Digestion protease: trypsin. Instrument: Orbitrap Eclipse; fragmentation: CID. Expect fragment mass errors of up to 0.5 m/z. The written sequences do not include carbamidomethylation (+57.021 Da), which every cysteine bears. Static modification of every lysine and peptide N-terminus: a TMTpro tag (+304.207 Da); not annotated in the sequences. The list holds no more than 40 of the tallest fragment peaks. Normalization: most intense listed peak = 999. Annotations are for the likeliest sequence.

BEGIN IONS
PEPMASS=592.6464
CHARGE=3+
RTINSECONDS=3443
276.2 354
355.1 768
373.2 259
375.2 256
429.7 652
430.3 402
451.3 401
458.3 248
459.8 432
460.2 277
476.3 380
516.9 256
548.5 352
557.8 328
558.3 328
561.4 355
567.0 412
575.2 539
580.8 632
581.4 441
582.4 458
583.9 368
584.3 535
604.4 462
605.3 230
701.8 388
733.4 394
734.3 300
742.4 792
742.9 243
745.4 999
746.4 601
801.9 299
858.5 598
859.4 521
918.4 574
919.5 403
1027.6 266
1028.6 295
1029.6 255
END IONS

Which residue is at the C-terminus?
Residue: arginine (R).

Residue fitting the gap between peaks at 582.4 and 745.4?
That is a gap of 163.0, so it matches tyrosine (Y) (residue mass 163.1).

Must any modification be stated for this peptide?
Modifications to report: none.

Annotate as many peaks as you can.
276.2  y2 +TR
375.2  y3 +V
476.3  y4 +T
604.4  y5 +Q
733.4  y6 +E
918.4  y8 +GQ
459.8  y8^2
582.4  b2 +NY
745.4  b3 +Y
373.2  b3^2
858.5  b4 +L
701.8  b9^2
801.9  b11^2 +VT
458.3  y4-H2O or b5^2
605.3  y5 isotope
746.4  b3 isotope
919.5  y8 isotope

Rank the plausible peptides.
NYYLGQEQTVTR [99%]

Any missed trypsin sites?
None.